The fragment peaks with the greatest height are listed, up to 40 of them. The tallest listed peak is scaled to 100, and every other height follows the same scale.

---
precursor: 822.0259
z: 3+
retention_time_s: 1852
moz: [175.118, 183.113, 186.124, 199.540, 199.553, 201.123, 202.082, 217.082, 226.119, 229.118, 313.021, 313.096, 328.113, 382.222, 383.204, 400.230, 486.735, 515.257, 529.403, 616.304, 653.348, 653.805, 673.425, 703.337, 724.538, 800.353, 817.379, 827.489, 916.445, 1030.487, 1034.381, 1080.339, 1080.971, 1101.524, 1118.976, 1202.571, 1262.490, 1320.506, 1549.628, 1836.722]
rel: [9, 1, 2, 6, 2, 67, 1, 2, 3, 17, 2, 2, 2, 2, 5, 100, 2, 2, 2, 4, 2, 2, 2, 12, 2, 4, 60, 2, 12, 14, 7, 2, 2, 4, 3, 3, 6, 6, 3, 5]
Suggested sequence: DITDEC[+57.0215]ERQDTANVNSTDPQR (0.99)
Formula: C95H154N32O43S; Monoisotopic mass: 2463.0568 Da; Intensity explained: 85%; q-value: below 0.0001; Protein's organism: Schistosoma mansoni; Measured neutral mass: 2463.056 Da; Stretches of unproven order: D1-I2, T3-D10, P19-Q20
Fragment ions: 175.118 [y1+], 400.230 [y3+], 515.257 [y4+], 616.304 [y5+], 703.337 [y6+], 817.379 [y7+], 916.445 [y8+], 1030.487 [y9+], 1101.524 [y10+], 1202.571 [y11+], 229.118 [b2+], 1262.490 [b10+], 382.222 [y3-H2O+], 383.204 [y3-NH3+], 800.353 [y7-NH3+], 201.123 [a2+], 202.082 [NS internal], 217.082 [TD internal], 226.119 [PQ internal]

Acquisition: Derived from Schistosoma mansoni. Sample conditions: material: esophageal fragment; time: adult, 45 days after mouse infection. The protein sample was treated with trypsin for digestion.